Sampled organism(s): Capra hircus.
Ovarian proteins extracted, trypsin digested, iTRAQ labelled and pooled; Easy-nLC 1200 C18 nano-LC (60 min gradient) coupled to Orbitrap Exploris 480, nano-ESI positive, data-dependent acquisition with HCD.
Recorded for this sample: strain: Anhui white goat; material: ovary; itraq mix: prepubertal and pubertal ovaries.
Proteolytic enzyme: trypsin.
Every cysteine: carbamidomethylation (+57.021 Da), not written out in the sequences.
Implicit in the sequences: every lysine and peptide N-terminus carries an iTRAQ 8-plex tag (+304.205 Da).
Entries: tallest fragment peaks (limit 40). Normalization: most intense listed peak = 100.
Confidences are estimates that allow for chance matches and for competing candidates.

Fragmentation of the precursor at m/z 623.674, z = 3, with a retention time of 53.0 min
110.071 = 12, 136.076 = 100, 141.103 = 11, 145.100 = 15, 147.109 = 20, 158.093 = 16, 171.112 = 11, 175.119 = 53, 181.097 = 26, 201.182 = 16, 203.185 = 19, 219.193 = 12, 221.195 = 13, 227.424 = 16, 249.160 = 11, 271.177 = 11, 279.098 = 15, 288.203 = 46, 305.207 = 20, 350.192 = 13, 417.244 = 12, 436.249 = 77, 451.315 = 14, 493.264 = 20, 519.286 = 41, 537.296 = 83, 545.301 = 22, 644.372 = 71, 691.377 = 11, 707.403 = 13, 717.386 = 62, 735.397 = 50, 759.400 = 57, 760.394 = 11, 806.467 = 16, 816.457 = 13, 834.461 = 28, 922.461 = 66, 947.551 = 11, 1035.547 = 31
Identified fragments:
136.076	imm. Y
158.093	y1-NH3+
175.119	y1+
271.177	y2-NH3+
279.098	YD internal
288.203	y2+
417.244	y3+
436.249	b1+
519.286	b2-H2O+
537.296	b2+
545.301	y4+
644.372	y5+
707.403	a4+
717.386	y12++
735.397	b4+
759.400	y6+
806.467	a5+
816.457	b5-H2O+
834.461	b5+
922.461	y7+
947.551	b6+
1035.547	y8+
Putative peptide: MTPTVLYDVQELR
Confidence: firm, 99%
Modified residues: only the fixed ones; Molecular formula: C76[13C]7H137N20[15N]O25S; Theoretical neutral mass: 1868.0020 Da; Matched intensity: 77%; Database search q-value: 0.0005; Observed mass: 1868.000 Da; Order not shown by the fragments: P3-T4